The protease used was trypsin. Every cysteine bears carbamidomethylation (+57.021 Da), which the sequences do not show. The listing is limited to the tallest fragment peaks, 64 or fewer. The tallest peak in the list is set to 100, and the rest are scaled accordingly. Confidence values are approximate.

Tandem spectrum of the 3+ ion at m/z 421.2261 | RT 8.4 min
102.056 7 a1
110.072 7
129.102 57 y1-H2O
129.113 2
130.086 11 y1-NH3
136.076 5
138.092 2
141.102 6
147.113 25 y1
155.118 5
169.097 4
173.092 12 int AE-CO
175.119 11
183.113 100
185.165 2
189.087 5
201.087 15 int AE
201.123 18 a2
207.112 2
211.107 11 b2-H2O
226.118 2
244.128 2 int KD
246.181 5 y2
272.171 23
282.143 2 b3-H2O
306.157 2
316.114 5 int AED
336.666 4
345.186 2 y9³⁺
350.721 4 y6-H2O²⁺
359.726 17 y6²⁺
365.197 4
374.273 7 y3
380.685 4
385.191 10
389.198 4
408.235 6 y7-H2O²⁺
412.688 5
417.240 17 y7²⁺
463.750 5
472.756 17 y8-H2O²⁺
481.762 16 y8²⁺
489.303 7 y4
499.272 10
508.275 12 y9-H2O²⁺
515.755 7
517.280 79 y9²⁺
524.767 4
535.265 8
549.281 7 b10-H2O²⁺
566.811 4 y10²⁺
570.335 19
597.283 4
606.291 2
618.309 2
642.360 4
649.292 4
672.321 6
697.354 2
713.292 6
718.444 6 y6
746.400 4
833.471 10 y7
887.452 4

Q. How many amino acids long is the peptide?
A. Peptide length = 11 residues.

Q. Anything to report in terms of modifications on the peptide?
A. No modifications to list.

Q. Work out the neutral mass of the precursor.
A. In daltons, 1260.656, from (m/z − 1.00728) × 3.

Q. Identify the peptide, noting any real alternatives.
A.
1. EVAEDTKDKVK (confidence 99%)